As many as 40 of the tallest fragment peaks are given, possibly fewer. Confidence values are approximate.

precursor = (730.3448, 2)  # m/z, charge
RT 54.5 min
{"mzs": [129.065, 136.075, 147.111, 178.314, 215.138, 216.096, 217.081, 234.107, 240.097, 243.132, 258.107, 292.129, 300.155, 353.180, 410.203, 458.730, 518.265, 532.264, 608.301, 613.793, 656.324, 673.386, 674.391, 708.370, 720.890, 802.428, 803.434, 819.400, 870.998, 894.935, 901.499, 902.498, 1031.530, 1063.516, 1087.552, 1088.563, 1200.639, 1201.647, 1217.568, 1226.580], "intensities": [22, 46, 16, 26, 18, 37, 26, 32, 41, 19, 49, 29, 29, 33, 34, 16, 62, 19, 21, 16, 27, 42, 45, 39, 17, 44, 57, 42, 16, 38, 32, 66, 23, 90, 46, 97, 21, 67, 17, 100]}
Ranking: {"LEVEHPNPFYQS": "99%"}
PTMs: none; Calculated mass: 1458.6779 Da; Matched intensity: 37%; Bonds covered: 7 of 11; Taxon: Rhodotorula toruloides; Measured neutral mass: 1458.675 Da; Residues the ladder does not order: L1-E2, V3-H5, Q11-S12
What each peak is: b10 at 1226.580; b9 at 1063.516; imm Y at 136.075; b7 at 819.400; y2-H2O at 216.096; b7 2+ at 410.203; b6 2+ at 353.180; y2 at 234.107; y2-NH3 at 217.081; b5 at 608.301; b9 2+ at 532.264; b2 at 243.132; a2 at 215.138; y10 at 1217.568; b10 2+ at 613.793; b8 2+ at 458.730

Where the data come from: Species in the dataset: Yarrowia lipolytica and Rhodotorula toruloides. The sample: strain: IFO0880; material: cells; method: label-free data-dependent acquisition, Orbitrap Fusion Lumos. Digestion was done with trypsin. Fragmentation type: HCD.